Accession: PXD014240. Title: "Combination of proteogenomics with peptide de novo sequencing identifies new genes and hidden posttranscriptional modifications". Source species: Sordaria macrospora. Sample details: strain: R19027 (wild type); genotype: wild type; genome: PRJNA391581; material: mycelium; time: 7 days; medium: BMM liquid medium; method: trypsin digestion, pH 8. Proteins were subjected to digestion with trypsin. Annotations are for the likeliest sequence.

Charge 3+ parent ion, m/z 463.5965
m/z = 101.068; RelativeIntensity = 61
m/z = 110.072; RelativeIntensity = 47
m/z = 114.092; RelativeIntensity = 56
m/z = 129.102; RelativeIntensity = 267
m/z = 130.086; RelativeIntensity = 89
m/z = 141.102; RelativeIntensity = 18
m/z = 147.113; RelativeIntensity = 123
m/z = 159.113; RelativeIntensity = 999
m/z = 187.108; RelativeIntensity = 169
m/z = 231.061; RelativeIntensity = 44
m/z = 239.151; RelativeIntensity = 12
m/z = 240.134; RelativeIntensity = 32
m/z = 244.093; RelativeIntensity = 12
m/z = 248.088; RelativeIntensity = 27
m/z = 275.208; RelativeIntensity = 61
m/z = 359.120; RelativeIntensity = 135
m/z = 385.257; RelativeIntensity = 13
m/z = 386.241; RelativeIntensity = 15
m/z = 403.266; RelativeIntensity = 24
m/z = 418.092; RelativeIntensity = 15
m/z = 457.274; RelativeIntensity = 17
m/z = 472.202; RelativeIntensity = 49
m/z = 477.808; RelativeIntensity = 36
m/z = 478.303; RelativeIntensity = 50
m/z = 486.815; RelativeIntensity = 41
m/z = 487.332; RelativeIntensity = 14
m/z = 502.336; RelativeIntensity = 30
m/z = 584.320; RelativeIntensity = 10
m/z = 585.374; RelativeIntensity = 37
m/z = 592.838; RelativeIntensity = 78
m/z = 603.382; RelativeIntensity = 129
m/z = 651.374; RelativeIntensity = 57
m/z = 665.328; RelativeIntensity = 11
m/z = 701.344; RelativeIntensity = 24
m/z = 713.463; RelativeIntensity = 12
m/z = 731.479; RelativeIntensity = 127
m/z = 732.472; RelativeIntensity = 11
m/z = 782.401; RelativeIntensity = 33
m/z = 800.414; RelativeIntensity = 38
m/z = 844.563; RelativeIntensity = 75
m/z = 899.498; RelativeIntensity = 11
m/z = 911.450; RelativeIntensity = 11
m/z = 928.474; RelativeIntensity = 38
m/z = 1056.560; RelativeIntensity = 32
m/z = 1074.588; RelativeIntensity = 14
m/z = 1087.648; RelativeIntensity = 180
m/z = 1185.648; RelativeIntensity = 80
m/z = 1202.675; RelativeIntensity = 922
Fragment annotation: y1-H2O 129.102, y1-NH3 130.086, y1 147.113, a2 159.113, b2 187.108, DD internal 231.061, DQ internal 244.093, y2 275.208, DDQ internal 359.120, y3-H2O 385.257, y3-NH3 386.241, y3 403.266, KTVQ internal 457.274, DDQL internal 472.202, y8-H2O++ 477.808, y8-NH3++ 478.303, y8++ 486.815, y4 502.336, y5-H2O 585.374, y10-H2O++ 592.838, y5 603.382, y11++ 651.374, y6-H2O 713.463, y6 731.479, y7 844.563, y9 1087.648, y10-NH3 1185.648, y10 1202.675
Assignment: SVDDQLKTVQKK
Match confidence: near certain, 99%
Modifications: none
Formula: C59H105N17O21
Calculated mass: 1387.7671 Da
Matched intensity: 88%
Backbone bonds with an ion: 11 of 11
Protein match: 5-oxoprolinase (SMACR_03136, A0A8S8ZXX1)
Protein's organism: Sordaria macrospora
Precursor neutral mass: 1387.768 Da